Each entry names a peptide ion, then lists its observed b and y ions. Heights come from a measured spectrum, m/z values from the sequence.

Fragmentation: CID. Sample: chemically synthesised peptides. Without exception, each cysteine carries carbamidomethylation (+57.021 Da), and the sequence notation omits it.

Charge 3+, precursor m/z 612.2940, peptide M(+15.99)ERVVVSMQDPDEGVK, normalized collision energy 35
216.626, 11.0 = y4^2
246.181, 1.0 = y2
274.140, 2.0 = y5^2
277.085, 2.0 = b2
303.203, 5.0 = y3
316.165, 3.0 = b5^2
322.666, 7.0 = y6^2
365.699, 7.0 = b6^2
380.180, 4.0 = y7^2
409.215, 10.0 = b7^2
432.245, 5.0 = y4
433.186, 2.0 = b3
444.209, 14.0 = y8^2
474.736, 35.0 = b8^2
509.729, 15.0 = y9^2
532.255, 7.0 = b4
538.765, 71.0 = b9^2
547.272, 25.0 = y5
553.245, 12.0 = y10^2
596.278, 72.0 = b10^2
602.779, 100.0 = y11^2
631.323, 12.0 = b5
644.325, 63.0 = y6
644.805, 11.0 = b11^2
652.314, 2.0 = y12^2
702.318, 7.0 = b12^2
730.392, 27.0 = b6
759.352, 60.0 = y7
766.840, 9.0 = b13^2
779.898, 7.0 = y14^2
795.350, 5.0 = b14^2
817.424, 27.0 = b7
844.885, 62.0 = b15^2
887.411, 38.0 = y8
948.464, 11.0 = b8
1018.451, 4.0 = y9
1076.523, 4.0 = b9
1105.483, 5.0 = y10
1191.550, 2.0 = b10

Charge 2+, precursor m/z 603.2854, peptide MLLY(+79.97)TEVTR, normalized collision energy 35
175.119, 1.0 = y1
245.132, 25.0 = b2
276.167, 11.0 = y2
358.216, 13.0 = b3
375.235, 14.0 = y3
481.223, 92.0 = y7^2
504.278, 7.0 = y4
537.765, 26.0 = y8^2
702.293, 2.0 = b5
831.336, 6.0 = b6
848.355, 54.0 = y6
930.404, 9.0 = b7
961.439, 100.0 = y7
1031.452, 3.0 = b8
1074.523, 7.0 = y8

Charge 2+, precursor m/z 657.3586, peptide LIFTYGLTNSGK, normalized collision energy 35
227.175, 18.0 = b2
291.166, 4.0 = y3
374.244, 8.0 = b3
405.209, 11.0 = y4
420.217, 2.0 = y8^2
470.740, 5.0 = y9^2
475.292, 13.0 = b4
506.257, 23.0 = y5
544.275, 56.0 = y10^2
600.817, 2.0 = y11^2
619.341, 13.0 = y6
638.355, 21.0 = b5
676.362, 77.0 = y7
695.376, 6.0 = b6
808.460, 11.0 = b7
839.426, 42.0 = y8
909.508, 6.0 = b8
940.473, 39.0 = y9
1023.551, 5.0 = b9
1087.542, 100.0 = y10
1110.583, 3.0 = b10
1167.604, 1.0 = b11

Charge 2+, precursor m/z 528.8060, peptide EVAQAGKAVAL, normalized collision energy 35
203.139, 51.0 = y2
229.118, 6.0 = b2
300.155, 5.0 = b3
302.207, 4.0 = y3
373.245, 4.0 = y4
378.206, 7.0 = b8^2
379.232, 3.0 = y8^2
414.751, 14.0 = y9^2
427.740, 35.0 = b9^2
428.214, 17.0 = b4
463.259, 99.0 = b10^2
499.251, 21.0 = b5
501.340, 5.0 = y5
556.273, 6.0 = b6
558.361, 32.0 = y6
629.398, 26.0 = y7
684.367, 5.0 = b7
755.405, 16.0 = b8
757.457, 9.0 = y8
828.494, 15.0 = y9
854.473, 100.0 = b9
925.510, 22.0 = b10

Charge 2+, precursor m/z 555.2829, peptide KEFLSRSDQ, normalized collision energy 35
258.145, 9.0 = b2
259.652, 3.0 = b4^2
262.103, 3.0 = y2
349.135, 3.0 = y3
405.213, 7.5 = b3
424.735, 3.0 = b7^2
426.714, 3.0 = y7^2
482.248, 94.0 = b8^2
491.235, 19.4 = y8^2
505.237, 9.0 = y4
518.297, 14.9 = b4
592.269, 46.3 = y5
605.329, 1.5 = b5
705.353, 34.3 = y6
761.430, 6.0 = b6
848.462, 3.0 = b7
852.421, 100.0 = y7
963.489, 25.4 = b8
981.464, 89.6 = y8

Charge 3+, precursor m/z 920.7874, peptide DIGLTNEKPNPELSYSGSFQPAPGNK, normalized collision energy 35
399.224, 1.0 = b4
415.230, 45.0 = y4
486.267, 2.0 = y5
500.271, 1.0 = b5
583.320, 42.0 = y6
614.314, 1.0 = b6
626.801, 1.0 = y12^2
654.825, 3.0 = b12^2
670.318, 2.0 = y13^2
711.378, 10.0 = y7
726.859, 2.0 = y14^2
743.357, 3.0 = b7
754.883, 3.0 = b14^2
791.381, 2.0 = y15^2
836.415, 4.0 = b15^2
839.907, 5.0 = y16^2
858.447, 7.0 = y8
871.452, 11.0 = b8
879.931, 10.0 = b16^2
896.929, 3.0 = y17^2
908.442, 9.0 = b17^2
945.479, 8.0 = y9
951.958, 3.0 = b18^2
968.505, 1.0 = b9
1002.500, 16.0 = y10
1009.503, 3.0 = y19^2
1025.492, 11.0 = b19^2
1074.024, 2.0 = y20^2
1082.548, 7.0 = b10
1089.532, 79.0 = y11
1131.045, 3.0 = y21^2
1138.047, 2.0 = b21^2
1173.566, 100.0 = b22^2
1179.600, 2.0 = b11
1181.569, 9.0 = y22^2
1222.092, 1.0 = b23^2
1252.596, 5.0 = y12
1266.622, 2.0 = y24^2
1307.625, 9.0 = b25^2
1308.643, 7.0 = b12
1339.628, 4.0 = y13
1421.727, 4.0 = b13
1452.712, 1.0 = y14
1508.759, 1.0 = b14
1671.822, 1.0 = b15

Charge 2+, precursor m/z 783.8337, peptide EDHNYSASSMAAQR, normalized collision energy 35
303.178, 4.4 = y2
374.215, 7.4 = y3
382.136, 10.3 = b3
411.200, 2.9 = y8^2
445.252, 8.8 = y4
496.179, 13.2 = b4
536.248, 2.9 = y10^2
576.292, 7.4 = y5
597.230, 2.9 = b11^2
632.749, 8.8 = b12^2
659.242, 44.1 = b5
661.799, 100.0 = y12^2
663.324, 25.0 = y6
719.312, 45.6 = y13^2
746.274, 13.2 = b6
750.356, 36.8 = y7
817.311, 10.3 = b7
821.393, 29.4 = y8
904.343, 5.9 = b8
908.425, 83.8 = y9
991.375, 2.9 = b9
1071.489, 44.1 = y10
1122.416, 4.4 = b10
1185.532, 36.8 = y11
1193.453, 5.9 = b11
1264.490, 2.9 = b12
1392.548, 8.8 = b13

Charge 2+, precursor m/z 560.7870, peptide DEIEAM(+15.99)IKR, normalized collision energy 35
175.119, 20.5 = y1
245.077, 46.1 = b2
282.170, 7.7 = y4^2
303.214, 12.8 = y2
317.689, 10.3 = y5^2
358.161, 17.9 = b3
382.210, 10.3 = y6^2
416.298, 12.8 = y3
438.752, 100.0 = y7^2
473.731, 2.6 = b8^2
487.203, 12.8 = b4
503.273, 41.0 = y8^2
634.370, 53.9 = y5
705.276, 7.7 = b6
763.413, 64.1 = y6
818.360, 7.7 = b7
876.497, 15.4 = y7
946.455, 10.3 = b8